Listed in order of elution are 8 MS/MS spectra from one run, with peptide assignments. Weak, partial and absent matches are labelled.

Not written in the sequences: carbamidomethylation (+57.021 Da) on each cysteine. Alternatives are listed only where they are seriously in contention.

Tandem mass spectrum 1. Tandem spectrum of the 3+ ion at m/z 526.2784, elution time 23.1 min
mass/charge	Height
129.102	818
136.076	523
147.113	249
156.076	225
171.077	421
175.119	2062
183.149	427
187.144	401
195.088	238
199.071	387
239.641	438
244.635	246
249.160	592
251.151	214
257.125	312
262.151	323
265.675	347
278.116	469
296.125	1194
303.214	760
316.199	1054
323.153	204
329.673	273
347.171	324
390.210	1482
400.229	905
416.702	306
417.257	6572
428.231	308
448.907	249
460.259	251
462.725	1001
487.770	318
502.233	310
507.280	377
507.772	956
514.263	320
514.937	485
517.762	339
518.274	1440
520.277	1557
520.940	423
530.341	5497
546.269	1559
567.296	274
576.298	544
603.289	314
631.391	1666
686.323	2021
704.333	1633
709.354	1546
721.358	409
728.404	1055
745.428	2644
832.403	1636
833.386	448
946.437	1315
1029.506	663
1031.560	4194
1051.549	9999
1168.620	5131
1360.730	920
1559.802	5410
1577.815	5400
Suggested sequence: unidentified
Neutral mass: 1575.813 Da

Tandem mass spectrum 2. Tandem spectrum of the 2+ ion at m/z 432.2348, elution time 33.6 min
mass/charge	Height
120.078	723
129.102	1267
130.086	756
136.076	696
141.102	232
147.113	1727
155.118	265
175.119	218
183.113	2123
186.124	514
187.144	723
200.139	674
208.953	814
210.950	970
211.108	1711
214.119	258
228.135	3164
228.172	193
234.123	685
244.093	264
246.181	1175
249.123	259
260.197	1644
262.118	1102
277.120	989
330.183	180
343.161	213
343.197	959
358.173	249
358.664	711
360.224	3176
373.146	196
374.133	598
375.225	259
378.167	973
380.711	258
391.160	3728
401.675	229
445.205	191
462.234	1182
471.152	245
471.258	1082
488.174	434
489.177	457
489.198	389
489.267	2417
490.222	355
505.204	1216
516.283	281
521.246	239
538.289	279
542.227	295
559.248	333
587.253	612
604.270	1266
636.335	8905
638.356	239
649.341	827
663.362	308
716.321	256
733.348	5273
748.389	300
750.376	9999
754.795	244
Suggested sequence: INFENVK, probability 0.95
Formula: C39H62N10O12
Precursor error: +0.2 ppm
Explained intensity: 72%
Protein match: Uncharacterized protein (PF3D7_0822900, Q8IB63)
Location: 801-807
Neutral mass: 862.455 Da
Residues the ladder does not order: none
Labelled peaks:
mz,ion
750.376,y6
636.335,y5
733.348,y6-NH3
391.160,internal NFE
360.224,y3
228.135,b2
489.267,y4
147.113,y1
211.108,b2-NH3
129.102,y1-H2O
505.204,internal NFEN
246.181,y2
262.118,internal NF
471.258,y4-H2O
277.120,internal FE
343.197,y3-NH3
130.086,y1-NH3
234.123,internal NF-CO
200.139,a2
186.124,internal NV-CO
244.093,internal EN
249.123,internal FE-CO
214.119,internal NV
358.173,b3-NH3
343.161,internal ENV
228.172,y2-H2O

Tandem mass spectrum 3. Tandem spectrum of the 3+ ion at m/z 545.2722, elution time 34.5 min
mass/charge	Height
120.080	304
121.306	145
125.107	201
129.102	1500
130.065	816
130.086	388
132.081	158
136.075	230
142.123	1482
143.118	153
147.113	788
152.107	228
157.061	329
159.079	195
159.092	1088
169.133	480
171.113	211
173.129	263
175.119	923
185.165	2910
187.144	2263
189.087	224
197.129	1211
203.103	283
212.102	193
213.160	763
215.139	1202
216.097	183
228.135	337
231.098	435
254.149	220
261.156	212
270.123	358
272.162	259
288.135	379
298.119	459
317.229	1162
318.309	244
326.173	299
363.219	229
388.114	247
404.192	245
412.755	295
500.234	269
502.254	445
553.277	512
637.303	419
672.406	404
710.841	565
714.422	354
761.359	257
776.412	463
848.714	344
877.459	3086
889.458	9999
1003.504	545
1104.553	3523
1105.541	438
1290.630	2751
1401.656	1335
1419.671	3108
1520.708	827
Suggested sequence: not identified
Neutral mass: 1632.795 Da

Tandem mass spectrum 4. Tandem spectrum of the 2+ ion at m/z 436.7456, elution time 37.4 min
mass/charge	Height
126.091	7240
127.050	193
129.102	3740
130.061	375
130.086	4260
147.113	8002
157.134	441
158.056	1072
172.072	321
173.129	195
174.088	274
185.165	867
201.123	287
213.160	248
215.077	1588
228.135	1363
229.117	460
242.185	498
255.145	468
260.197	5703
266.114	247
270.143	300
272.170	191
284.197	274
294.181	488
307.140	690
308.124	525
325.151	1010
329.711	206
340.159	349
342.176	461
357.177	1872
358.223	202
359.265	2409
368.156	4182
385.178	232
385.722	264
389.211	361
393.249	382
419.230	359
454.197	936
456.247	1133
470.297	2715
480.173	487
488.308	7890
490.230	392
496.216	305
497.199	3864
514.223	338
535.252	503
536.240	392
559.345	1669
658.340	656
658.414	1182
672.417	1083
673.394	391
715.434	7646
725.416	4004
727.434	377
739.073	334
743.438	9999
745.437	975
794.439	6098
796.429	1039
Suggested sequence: none found
Neutral mass: 871.477 Da

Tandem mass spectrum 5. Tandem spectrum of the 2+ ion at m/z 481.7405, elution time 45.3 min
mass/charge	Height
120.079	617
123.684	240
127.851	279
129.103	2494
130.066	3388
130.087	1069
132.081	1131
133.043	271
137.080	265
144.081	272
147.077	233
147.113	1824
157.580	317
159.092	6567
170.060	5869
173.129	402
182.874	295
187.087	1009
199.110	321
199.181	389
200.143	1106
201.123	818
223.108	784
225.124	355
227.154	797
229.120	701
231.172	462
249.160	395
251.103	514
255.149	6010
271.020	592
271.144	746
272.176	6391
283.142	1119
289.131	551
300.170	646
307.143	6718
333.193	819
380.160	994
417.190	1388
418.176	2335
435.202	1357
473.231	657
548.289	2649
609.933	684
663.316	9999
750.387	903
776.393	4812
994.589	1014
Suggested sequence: WLDIQCK, probability 0.99
Formula: C43H67N11O12S
Precursor error: -2.8 ppm
Explained intensity: 61%
Protein match: Cytochrome c oxidase subunit ApiCOX25, putative (PF3D7_1465000, Q8IKI8)
Location: 237-243
Neutral mass: 961.466 Da
Residues the ladder does not order: none
Labelled peaks:
mz,ion
663.316,y5
307.143,y2
159.092,immonium W
272.176,a2
776.393,y6
548.289,y4
129.103,y1-H2O
418.176,y3-NH3
147.113,y1
417.190,y3-H2O
435.202,y3
130.087,y1-NH3
201.123,internal LD-CO
229.120,internal LD
473.231,p-NH3(2+)
300.170,b2
289.131,y2-H2O
133.043,immonium C(cam)

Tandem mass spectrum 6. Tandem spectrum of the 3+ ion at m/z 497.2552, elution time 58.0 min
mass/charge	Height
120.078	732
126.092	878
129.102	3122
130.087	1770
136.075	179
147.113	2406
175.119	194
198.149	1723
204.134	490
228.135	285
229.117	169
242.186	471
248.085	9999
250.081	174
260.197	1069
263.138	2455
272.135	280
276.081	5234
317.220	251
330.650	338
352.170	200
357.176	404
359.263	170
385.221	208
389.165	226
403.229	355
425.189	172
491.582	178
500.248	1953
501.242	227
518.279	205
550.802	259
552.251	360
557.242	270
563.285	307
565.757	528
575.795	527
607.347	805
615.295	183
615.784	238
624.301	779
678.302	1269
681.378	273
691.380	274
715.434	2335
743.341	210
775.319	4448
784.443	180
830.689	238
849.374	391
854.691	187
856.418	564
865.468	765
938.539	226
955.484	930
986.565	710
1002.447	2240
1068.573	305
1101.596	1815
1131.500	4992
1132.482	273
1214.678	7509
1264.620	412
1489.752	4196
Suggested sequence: no peptide assigned
Neutral mass: 1488.744 Da

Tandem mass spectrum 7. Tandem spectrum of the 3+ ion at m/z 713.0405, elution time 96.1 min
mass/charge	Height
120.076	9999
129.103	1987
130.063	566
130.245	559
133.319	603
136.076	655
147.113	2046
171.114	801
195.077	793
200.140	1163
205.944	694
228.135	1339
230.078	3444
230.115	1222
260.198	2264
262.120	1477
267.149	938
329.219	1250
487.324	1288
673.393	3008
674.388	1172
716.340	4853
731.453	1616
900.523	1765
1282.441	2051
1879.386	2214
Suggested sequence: M[Oxidation]NNLNILFFNNLGENILK, probability 0.90
Formula: C96H153N25O28S
Precursor error: -1.9 ppm
Explained intensity: 35%
Protein match: Elongation of fatty acids protein (PF3D7_0605900, C6KSQ7)
Location: 1-18
Neutral mass: 2136.100 Da
Residues the ladder does not order: M1-I6, L7-N10, N11-L12, G13-E14, N15-I16
Labelled peaks:
mz,ion
716.340,b6
673.393,y6
260.198,y2
147.113,y1
129.103,y1-H2O
900.523,y8
487.324,y4

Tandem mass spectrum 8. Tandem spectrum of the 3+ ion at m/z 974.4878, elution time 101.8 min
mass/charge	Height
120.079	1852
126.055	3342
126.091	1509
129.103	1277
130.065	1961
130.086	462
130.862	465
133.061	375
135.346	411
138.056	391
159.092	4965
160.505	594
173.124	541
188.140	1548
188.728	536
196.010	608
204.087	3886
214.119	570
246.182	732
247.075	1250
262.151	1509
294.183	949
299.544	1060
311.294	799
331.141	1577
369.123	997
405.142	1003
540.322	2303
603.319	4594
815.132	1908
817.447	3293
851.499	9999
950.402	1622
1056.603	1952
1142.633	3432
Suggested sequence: no confident match
Neutral mass: 2920.442 Da

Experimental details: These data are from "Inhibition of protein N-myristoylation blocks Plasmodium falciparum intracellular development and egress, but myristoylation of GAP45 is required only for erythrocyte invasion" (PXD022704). The sample was sourced from Plasmodium falciparum 3D7. Recorded for this sample: strain: 3D7; material: schizont-stage parasites (saponin-lysed infected erythrocytes); treatment: vehicle (DMSO); time: 11 hours labelling, 34 to 45 hours post-invasion; medium: RPMI 1640 with Albumax II; extract: YnMyr-labelled proteins, neutravidin enriched. Protease for the digest: trypsin. Spectra from Q Exactive.